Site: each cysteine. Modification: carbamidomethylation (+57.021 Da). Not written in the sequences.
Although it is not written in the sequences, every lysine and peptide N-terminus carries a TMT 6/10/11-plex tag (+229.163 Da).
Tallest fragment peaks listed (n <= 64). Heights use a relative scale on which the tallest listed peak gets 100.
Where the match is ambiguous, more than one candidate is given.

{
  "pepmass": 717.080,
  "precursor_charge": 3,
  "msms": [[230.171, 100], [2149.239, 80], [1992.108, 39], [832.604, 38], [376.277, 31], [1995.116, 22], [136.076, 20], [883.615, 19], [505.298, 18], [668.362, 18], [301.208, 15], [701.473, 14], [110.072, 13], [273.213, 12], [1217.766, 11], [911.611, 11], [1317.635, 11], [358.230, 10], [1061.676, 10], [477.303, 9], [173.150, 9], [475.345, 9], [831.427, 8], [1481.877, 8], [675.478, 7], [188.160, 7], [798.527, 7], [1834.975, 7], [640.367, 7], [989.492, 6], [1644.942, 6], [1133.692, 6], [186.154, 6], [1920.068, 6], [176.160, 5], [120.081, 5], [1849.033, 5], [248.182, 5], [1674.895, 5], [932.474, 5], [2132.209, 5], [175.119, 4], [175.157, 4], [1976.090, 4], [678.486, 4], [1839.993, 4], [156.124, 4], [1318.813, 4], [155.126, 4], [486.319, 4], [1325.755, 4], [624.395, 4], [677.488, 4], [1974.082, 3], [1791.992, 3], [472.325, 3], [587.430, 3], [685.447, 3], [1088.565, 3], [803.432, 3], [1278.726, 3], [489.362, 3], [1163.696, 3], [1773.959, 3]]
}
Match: AGFYYTGVNDKVK
How sure: very high, 99%
Calculated mass: 2148.2188 Da | Matched intensity: 64% | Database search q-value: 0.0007
Fragment matches: 230.17: intact tag, 2149.24: precursor, 832.60: y3, 376.28: y1, 136.08: imm(Y), 505.30: b3, 668.36: b4, 301.21: b1, 273.21: a1, 1217.77: y7, 1317.64: b10, 358.23: b2, 1061.68: y5, 477.30: a3, 475.35: y2, 831.43: b5, 1481.88: y9, 640.37: a4, 989.49: b7, 1644.94: y10, 120.08: imm(F), 1849.03: y12, 1674.90: b11, 932.47: b6, 1318.81: y8, 1088.57: b8, 803.43: a5, 1773.96: b12

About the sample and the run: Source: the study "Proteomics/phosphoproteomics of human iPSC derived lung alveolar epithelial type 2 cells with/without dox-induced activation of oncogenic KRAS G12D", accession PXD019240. Sample origin: Homo sapiens. Recorded for this sample: strain: iPSC line with NKX2-1 GFP and SFTPC tdTomato reporters; material: iPSC-derived alveolar epithelial type 2 cells; genotype: doxycycline-inducible KRAS G12D in AAVS1; extract: whole proteome; tmt mix: doxycycline vs vehicle. Enzymatic digestion was performed using trypsin. Instrument for these spectra: Q Exactive HF-X. The peak lists were processed by MaxQuant, which moves fragments of known charge to their 1+ m/z.